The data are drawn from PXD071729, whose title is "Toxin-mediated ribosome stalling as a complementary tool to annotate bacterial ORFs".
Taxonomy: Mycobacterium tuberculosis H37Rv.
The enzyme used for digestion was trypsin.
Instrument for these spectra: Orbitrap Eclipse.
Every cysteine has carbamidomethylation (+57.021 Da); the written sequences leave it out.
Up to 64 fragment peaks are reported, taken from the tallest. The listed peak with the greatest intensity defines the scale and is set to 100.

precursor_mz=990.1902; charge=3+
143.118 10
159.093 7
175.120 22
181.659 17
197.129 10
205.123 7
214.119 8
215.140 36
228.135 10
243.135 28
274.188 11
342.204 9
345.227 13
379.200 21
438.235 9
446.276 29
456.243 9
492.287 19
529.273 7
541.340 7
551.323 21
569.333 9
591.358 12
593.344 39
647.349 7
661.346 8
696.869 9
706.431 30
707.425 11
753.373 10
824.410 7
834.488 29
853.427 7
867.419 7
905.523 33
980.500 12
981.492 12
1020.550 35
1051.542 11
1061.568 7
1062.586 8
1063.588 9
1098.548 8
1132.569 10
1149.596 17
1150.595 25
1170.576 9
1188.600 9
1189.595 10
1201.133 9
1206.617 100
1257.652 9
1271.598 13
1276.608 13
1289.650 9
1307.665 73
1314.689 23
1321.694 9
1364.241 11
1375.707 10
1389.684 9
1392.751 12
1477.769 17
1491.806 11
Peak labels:
175.120: y(1) +R
274.188: y(2) +V
345.227: y(3) +A
446.276: y(4) +T
593.344: y(5) +F
706.431: y(6) +L
834.488: y(7) +Q
905.523: y(8) +A
1020.550: y(9) +D
1149.596: y(10) +E
1206.617: y(11) +G
1307.665: y(12) +T
1477.769: y(14) +GI
1051.542: y(20)^2
243.135: b(2) +EL
342.204: b(3) +V
456.243: b(4) +N
569.333: b(5) +L
1061.568: b(10)
1321.694: b(12) +PY
661.346: b(12)^2
696.869: b(13)^2 +A
1491.806: b(14) +V
1132.569: y(10)-NH3
1189.595: y(11)-NH3
1289.650: y(12)-H2O
438.235: b(4)-H2O
551.323: b(5)-H2O
1375.707: b(13)-NH3
215.140: a(2)
541.340: a(5)
214.119: internal VN
228.135: internal NL
Rank 1: ELVNLINAHGPYAVGITGEDAQLFTAVR
Est. probability: 99%
PTMs: none; Chemical formula: C133H210N36O41; Precursor error: +1.1 ppm; From protein: Acetylglutamate kinase (argB, P9WQ01); Location: 112-139; Residues whose order the peaks leave open: E1-L2, I6-A8, H9-G10, P11-Y12, G15-I16